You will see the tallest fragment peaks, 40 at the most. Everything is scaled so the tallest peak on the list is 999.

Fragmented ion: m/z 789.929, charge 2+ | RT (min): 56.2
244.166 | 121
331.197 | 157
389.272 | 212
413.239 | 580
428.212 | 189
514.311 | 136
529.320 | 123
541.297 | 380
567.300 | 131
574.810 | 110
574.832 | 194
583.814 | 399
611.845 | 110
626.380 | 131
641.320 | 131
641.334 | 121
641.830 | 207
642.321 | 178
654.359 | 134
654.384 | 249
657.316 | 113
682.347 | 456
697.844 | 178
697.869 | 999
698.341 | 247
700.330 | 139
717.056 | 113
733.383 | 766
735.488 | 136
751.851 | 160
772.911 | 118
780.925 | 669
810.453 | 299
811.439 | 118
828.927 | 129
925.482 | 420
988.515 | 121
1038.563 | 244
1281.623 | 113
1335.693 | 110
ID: LAIDQIDKGFFSPK
Reliability: 99%
Also possible: none found
Molecular formula: C74H115N17O21
Monoisotopic mass: 1577.8453 Da
Share of listed intensity explained: 65%
Cleavages seen: 10 of 13
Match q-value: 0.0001
Taxon: Bos taurus
Neutral mass: 1577.843 Da
Stretches of unproven order: G9-F11, P13-K14
Peak labels: 697.869 is y12^2 | 733.383 is y13^2 | 780.925 is parent-H2O^2 | 413.239 is b4 | 682.347 is y6 | 925.482 is y8 | 583.814 is y10^2 | 541.297 is b5 | 810.453 is y7 | 654.384 is b6 | 1038.563 is y9 | 428.212 is int. AIDQ | 331.197 is y3 | 244.166 is y2 | 641.334 is y11^2 | 574.810 is y10-H2O^2 | 1335.693 is b12

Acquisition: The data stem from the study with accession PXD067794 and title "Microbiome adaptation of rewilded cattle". The biological material was derived from Bos taurus. Sample details: material: feces; setting: rewilded free-ranging herd, forest and coastal foraging; extract: microbial cell protein, in-gel tryptic digest. Proteins were cut into peptides with trypsin. MS/MS acquired on timsTOF Pro.